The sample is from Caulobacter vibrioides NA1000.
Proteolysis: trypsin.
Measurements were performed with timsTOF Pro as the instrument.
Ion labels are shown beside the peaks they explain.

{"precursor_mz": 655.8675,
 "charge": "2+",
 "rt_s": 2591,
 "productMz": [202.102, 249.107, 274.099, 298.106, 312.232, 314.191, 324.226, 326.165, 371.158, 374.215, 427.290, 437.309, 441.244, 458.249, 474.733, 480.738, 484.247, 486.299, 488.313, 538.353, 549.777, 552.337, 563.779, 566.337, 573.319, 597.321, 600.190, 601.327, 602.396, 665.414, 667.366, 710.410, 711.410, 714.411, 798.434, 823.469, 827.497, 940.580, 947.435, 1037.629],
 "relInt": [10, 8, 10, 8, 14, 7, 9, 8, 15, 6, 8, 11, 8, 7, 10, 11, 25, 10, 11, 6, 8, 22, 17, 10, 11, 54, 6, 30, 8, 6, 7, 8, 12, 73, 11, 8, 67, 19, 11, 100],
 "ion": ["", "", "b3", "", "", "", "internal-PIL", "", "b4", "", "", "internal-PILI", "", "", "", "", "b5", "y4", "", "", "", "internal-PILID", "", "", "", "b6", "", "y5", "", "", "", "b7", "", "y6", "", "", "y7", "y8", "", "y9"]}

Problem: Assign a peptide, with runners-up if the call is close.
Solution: TGDPILIDIPTR
Conf.: confident
Could also be: none

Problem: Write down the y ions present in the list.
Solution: y4, y5, y6, y7, y8 and y9.

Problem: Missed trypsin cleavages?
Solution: None present.

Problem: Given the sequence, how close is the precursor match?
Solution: The calculated value is m/z 655.8694, and the resulting error is -2.8 ppm.